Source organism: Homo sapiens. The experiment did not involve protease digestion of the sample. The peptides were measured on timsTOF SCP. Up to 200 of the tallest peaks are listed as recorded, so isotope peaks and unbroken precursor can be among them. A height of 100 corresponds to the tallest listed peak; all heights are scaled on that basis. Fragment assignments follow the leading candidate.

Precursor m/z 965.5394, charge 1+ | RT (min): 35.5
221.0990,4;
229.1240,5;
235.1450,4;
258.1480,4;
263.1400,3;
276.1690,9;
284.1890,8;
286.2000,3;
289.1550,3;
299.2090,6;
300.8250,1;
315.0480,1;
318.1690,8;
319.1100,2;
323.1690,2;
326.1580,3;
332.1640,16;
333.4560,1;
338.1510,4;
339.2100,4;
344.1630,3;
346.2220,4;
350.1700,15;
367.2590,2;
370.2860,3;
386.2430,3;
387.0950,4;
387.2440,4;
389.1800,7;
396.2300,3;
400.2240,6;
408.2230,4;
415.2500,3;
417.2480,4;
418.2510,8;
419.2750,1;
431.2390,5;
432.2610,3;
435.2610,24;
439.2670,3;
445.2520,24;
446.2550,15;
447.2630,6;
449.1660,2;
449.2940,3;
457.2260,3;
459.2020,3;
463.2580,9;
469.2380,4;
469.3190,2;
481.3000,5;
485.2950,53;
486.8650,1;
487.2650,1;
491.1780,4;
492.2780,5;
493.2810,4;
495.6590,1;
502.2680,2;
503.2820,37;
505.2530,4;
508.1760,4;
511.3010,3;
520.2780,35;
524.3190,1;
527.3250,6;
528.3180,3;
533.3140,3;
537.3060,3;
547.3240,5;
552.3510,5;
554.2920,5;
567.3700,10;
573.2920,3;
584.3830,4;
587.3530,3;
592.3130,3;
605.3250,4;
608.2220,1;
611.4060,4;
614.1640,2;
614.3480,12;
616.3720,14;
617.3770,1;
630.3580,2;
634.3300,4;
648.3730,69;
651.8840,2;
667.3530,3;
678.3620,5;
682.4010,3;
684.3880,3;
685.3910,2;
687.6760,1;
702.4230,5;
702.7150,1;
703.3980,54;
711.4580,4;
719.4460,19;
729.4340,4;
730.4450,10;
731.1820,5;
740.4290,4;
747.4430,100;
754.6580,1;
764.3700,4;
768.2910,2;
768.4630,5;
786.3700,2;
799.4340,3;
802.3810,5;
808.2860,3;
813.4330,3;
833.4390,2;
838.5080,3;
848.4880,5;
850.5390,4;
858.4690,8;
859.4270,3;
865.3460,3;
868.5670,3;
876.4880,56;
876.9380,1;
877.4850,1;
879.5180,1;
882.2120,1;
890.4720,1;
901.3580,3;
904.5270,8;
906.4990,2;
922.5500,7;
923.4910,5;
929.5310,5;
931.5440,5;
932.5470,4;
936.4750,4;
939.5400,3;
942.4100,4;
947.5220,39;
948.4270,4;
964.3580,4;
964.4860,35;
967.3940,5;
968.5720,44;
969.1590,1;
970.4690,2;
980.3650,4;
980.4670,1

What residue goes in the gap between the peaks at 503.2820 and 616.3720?
The spacing comes out at 113.0900. That corresponds to leucine or isoleucine (L/I), residue mass 113.0841.

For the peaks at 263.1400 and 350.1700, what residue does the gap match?
Subtraction gives 87.0300, which matches the residue mass of serine (S) (87.0320).

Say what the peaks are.
y3 +VEA	318.1690
y5 +GK	503.2820
y6 +L	616.3720
y7 +S	703.3980
b2 +YV	263.1400
b3 +S	350.1700
b4 +L	463.2580
b5 +G	520.2780
b6 +K	648.3730
b7 +V	747.4430
b8 +E	876.4880
b4-H2O	445.2520
b5-H2O	502.2680
b6-H2O	630.3580
b7-H2O	729.4340
b8-H2O	858.4690
a2	235.1450
a4	435.2610
a5	492.2780
a7	719.4460
a8	848.4880
prec-H2O	947.5220
int(SLG)	258.1480
int(LGK)	299.2090
int(SLGK)	386.2430
b4-H2O 13C	446.2550
b4-H2O 13C2	447.2630
y6 13C	617.3770
b8 13C	877.4850

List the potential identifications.
YVSLGKVEA (99%)

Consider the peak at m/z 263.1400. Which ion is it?
The signal at m/z 263.1400 is annotated b2: the first 2 residues (YV), charge 1+.